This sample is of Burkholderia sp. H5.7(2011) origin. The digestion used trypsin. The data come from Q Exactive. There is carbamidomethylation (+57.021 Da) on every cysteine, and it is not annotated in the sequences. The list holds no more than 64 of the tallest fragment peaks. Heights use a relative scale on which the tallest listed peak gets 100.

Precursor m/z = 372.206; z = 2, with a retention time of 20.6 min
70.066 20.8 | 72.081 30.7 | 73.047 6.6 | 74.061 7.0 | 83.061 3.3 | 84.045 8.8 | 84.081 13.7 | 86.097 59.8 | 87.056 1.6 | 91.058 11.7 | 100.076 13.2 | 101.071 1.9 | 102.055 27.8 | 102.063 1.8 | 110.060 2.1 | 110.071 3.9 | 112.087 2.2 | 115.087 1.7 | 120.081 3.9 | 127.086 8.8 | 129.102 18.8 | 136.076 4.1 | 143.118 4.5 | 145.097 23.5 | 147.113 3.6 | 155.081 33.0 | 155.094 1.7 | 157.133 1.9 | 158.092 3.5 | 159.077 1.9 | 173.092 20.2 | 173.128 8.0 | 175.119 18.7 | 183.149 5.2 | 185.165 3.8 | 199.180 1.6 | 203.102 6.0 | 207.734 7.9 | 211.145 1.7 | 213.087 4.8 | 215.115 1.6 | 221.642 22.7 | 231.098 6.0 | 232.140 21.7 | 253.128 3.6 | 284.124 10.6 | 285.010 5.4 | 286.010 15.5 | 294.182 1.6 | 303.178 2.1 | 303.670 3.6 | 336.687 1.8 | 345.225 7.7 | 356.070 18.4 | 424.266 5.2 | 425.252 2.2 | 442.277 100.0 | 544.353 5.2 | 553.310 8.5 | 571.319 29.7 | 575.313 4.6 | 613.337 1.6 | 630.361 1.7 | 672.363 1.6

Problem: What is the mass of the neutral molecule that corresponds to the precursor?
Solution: The neutral mass is 742.397 Da, from (m/z − 1.00728) × 2.

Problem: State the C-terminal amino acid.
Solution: R (arginine).

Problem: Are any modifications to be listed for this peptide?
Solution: None.

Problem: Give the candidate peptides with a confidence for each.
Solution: ATEPLGR (99%)

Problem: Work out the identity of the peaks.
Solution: 70.07: immonium P | 74.06: immonium T | 84.05: immonium E-H2O | 86.10: immonium L/I | 102.06: immonium E | 112.09: immonium R-NH3 | 145.10: a2 | 155.08: b2-H2O | 158.09: y1-NH3 | 173.09: b2 | 175.12: y1 | 183.15: PL-CO internal | 203.10: TE-CO internal | 211.15: PL internal | 213.09: TE-H2O internal | 215.12: y2-NH3 | 221.64: y4++ | 231.10: TE internal | 232.14: y2 | 284.12: b3-H2O | 336.69: y6++ | 345.23: y3 | 424.27: y4-H2O | 425.25: y4-NH3 | 442.28: y4 | 553.31: y5-H2O | 571.32: y5 | 672.36: y6

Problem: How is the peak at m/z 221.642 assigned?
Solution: The ion y4++ accounts for m/z 221.642: the last 4 residues (PLGR), charge 2+.

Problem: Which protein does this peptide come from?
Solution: oligopeptidase A (prlC, A0AAE8NKP7, Burkholderia cepacia), residues 95 to 101; the same sequence is also encoded elsewhere (other genes: 16).

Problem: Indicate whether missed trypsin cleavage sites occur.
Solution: None were missed.